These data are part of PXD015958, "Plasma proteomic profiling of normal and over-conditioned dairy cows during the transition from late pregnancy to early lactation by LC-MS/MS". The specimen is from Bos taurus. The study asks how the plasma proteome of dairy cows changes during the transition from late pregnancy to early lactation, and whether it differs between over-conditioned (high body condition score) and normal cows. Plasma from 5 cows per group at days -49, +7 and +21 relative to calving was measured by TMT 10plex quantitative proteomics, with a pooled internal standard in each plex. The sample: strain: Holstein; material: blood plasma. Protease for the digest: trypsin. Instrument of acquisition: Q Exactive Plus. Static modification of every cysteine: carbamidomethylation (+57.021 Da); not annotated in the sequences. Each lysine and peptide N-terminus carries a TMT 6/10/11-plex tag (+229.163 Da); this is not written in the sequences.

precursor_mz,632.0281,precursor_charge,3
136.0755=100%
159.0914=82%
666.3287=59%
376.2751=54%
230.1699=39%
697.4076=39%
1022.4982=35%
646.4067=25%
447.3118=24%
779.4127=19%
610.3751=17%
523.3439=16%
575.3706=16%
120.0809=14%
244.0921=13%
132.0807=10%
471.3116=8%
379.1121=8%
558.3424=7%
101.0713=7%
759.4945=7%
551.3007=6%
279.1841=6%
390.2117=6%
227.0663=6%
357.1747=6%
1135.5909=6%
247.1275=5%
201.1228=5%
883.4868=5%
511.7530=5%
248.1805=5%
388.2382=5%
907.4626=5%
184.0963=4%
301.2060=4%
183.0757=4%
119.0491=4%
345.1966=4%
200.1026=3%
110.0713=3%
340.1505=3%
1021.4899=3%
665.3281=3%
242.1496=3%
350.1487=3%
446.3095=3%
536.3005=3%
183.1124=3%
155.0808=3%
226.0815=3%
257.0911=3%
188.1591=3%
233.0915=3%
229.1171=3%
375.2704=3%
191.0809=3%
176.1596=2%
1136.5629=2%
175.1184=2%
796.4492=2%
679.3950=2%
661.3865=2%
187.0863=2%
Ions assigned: 101.0713 = Q immonium | 136.0755 = Y immonium | 200.1026 = internal AQ | 201.1228 = internal DL-28 | 229.1171 = internal DL | 230.1699 = cleaved tag | 242.1496 = internal LQ | 244.0921 = internal QD | 301.2060 = b1 | 357.1747 = internal DLQ | 376.2751 = y1 | 388.2382 = b2 | 447.3118 = y2 | 551.3007 = b3 | 575.3706 = y3 | 646.4067 = y4 | 666.3287 = b4 | 759.4945 = y5 | 779.4127 = b5 | 907.4626 = b6 | 1022.4982 = b7 | 1135.5909 = b8
Putative IDs:
1. ASYDLQDLLAQAK | 99%
Matched intensity: 58%; Backbone bonds with an ion: 12 of 12; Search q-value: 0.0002; Observed mass: 1893.062 Da; Order not shown by the fragments: none